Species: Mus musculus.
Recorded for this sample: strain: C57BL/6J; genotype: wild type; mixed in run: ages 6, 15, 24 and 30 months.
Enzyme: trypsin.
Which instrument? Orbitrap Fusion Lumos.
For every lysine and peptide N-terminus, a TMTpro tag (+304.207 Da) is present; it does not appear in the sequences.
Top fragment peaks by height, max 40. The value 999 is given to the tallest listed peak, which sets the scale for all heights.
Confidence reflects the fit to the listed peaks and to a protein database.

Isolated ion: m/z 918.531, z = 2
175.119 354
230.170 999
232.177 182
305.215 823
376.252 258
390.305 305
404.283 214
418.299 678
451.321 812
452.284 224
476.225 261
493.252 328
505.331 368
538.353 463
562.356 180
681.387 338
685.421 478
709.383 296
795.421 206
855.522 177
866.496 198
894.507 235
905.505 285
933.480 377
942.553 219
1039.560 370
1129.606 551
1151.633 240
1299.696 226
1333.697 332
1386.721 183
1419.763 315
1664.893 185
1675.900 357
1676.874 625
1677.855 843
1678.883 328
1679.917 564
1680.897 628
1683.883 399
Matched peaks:
- 451.321: y1
- 538.353: y2
- 685.421: y3
- 855.522: y5
- 942.553: y6
- 418.299: b1
- 505.331: b2
- 562.356: b3
- 894.507: b6
- 1151.633: b9
- 390.305: a1
- 305.215: tag ion
Suggested sequence: LSGFGQSGIFSK (prob. 0.99)
Formula: C72[13C]14H136N16[15N]4O23; Calculated mass: 1835.0438 Da; Explained intensity: 32%; Organism: Mus musculus; Neutral mass: 1835.047 Da; Order not fixed by the main ion series: F4-Q6, G8-I9